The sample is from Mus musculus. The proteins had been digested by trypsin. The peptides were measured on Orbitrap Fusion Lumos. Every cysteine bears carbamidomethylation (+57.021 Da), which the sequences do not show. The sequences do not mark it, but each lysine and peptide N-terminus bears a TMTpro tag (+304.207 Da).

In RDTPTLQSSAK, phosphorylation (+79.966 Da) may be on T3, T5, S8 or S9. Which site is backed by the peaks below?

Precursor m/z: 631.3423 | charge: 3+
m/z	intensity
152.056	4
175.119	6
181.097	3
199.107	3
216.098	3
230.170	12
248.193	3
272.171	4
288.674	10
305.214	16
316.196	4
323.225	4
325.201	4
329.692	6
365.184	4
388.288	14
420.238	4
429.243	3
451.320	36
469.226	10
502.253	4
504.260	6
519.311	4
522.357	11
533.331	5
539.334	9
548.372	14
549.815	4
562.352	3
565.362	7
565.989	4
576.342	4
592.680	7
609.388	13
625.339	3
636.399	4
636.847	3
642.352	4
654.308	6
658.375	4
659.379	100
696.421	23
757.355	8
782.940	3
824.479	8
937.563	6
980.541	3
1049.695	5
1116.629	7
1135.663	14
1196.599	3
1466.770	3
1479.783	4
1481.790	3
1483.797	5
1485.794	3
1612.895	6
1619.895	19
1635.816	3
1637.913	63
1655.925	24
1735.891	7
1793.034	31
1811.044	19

The site is T3, that is, RDT(ph)PTLQSSAK. When tested against b3 at 757.355 and y8 at 1135.663, the placement at T3 holds and the placement at T5 does not. There is a fit between y4 at 696.421, b3 at 757.355 and y8 at 1135.663 and T3, and none between y4 at 696.421, b3 at 757.355 and y8 at 1135.663 and S8. Putting the modification on T3 matches y3 at 609.388, y4 at 696.421 and y8 at 1135.663; putting it on S9 does not.

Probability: 98%
Identified fragments: 659.379 = b3-H3PO4; 451.320 = y1; 696.421 = y4; 305.214 = intact tag; 1135.663 = y8; 609.388 = y3; 522.357 = y2; 288.674 = b2²⁺; 469.226 = b5-H2O²⁺; 757.355 = b3; 824.479 = y5; 937.563 = y6; 576.342 = b2; 549.815 = b7-H3PO4²⁺; 625.339 = precursor-H2O³⁺; 429.243 = b5-H3PO4²⁺; 1196.599 = b7; 636.847 = b9-H3PO4²⁺; 199.107 = int PT; 216.098 = int QS; 181.097 = int PT-H2O